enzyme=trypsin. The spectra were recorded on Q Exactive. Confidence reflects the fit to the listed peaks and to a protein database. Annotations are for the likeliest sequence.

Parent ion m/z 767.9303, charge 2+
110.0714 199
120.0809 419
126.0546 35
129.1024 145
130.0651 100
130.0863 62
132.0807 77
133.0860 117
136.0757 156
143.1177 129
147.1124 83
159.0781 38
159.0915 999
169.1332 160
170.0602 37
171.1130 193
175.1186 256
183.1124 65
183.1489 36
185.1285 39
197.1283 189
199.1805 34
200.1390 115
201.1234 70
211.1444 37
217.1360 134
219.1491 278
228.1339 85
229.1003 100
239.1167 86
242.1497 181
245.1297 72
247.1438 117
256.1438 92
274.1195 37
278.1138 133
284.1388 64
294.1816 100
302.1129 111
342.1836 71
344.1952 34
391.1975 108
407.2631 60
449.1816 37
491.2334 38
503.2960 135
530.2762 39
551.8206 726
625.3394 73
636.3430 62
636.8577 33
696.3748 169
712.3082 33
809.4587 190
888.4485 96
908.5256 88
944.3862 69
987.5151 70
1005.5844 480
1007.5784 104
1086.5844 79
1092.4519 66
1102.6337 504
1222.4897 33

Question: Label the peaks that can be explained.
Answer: y1 = 175.1186, y5 = 625.3394, y6 = 696.3748, y7 = 809.4587, y8 = 908.5256, y9 = 1005.5844, y9²⁺ = 503.2960, y10 = 1102.6337, y10²⁺ = 551.8206, b2 = 247.1438, b4 = 530.2762, y11-NH3²⁺ = 636.3430, a2 = 219.1491, int(PV-CO) = 169.1332, int(IA) = 185.1285, int(PV) = 197.1283, int(WP-CO) = 256.1438, int(WP) = 284.1388, int(PPV) = 294.1816, int(PPVI) = 407.2631, Imm-H = 110.0714, Imm-F = 120.0809, Imm-W = 159.0915

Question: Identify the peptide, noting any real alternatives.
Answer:
- FVWPPVIAALHER (0.99)

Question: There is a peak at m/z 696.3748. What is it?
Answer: The ion observed at m/z 696.3748 is y6. It represents the last 6 residues (AALHER), charge 1+.

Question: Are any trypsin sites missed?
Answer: No, none.